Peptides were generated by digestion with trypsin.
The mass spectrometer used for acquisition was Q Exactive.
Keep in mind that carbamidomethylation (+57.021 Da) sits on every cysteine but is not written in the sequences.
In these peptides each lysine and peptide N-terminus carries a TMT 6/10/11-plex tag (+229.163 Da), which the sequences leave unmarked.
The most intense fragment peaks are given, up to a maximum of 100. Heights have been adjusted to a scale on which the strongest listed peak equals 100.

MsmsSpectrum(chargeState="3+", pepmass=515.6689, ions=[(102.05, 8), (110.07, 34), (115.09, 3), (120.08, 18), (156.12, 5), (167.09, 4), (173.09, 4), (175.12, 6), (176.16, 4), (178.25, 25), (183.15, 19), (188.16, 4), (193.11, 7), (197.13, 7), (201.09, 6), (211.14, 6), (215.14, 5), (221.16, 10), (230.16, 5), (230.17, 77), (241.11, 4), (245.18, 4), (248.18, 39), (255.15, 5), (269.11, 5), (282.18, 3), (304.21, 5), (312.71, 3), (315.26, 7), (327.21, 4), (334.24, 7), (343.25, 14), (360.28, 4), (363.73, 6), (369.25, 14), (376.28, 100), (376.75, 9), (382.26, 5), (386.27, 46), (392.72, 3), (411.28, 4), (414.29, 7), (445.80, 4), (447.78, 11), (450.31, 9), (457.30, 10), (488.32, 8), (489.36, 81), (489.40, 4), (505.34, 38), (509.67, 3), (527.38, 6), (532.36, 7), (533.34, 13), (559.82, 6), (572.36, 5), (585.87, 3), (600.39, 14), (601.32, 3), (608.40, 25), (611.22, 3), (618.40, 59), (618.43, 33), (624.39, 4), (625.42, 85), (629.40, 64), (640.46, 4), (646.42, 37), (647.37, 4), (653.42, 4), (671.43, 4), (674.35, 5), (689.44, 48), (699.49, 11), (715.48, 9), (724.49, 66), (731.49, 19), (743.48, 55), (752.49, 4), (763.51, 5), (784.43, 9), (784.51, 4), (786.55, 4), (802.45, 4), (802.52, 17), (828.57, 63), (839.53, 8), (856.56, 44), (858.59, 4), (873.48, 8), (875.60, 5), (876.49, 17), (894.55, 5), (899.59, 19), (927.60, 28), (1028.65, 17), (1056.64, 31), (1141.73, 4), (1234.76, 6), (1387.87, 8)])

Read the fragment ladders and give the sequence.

In neutral form, the 3+ precursor at m/z 515.6689 has a mass of 1543.985 Da.

y ions, from the C-terminus, starting at water plus a proton (19.018):
y1 376.28: +357.26 = K(+229.16)
y2 489.36: +113.08 = L/I
y3 618.40: +129.04 = E
y4 689.44: +71.04 = A
y5 802.52: +113.08 = L/I
Gap from the last y ion to MH+: 742.47 = an unread stretch

Take a proton (1.007) as the start and read the b series from the N-terminus:
b1 386.27: +385.26 = R with the terminal +229.16
b2 533.34: +147.07 = F
b3 646.42: +113.08 = L/I
b4 743.48: +97.06 = P
b5 856.56: +113.08 = L/I
b6 927.60: +71.04 = A
b7 1056.64: +129.04 = E
What remains between the final b ion and the whole peptide (MH+, less water)? 470.34 = perhaps K(+229.16) + L/I (order unknown)

We match the spectrum to RFIPLAELK, calculated mass 1543.986 Da. These steps cannot tell L from I.

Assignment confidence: 99%
Assignments: 376.28 -> y1; 489.36 -> y2; 245.18 -> y2++; 618.40 -> y3; 689.44 -> y4; 802.52 -> y5; 386.27 -> b1; 533.34 -> b2; 646.42 -> b3; 743.48 -> b4; 856.56 -> b5; 927.60 -> b6; 1056.64 -> b7; 600.39 -> y3-H2O; 671.43 -> y4-H2O; 784.51 -> y5-H2O; 629.40 -> b3-NH3; 363.73 -> b4-NH3++; 839.53 -> b5-NH3; 505.34 -> a2; 618.43 -> a3; 715.48 -> a4; 828.57 -> a5; 1028.65 -> a7; 509.67 -> parent-H2O+++; 173.09 -> AE-CO internal; 183.15 -> IP-CO internal; 201.09 -> AE internal; 211.14 -> IP internal; 282.18 -> PLA internal; 102.05 -> E immonium; 120.08 -> F immonium; 230.17 -> intact tag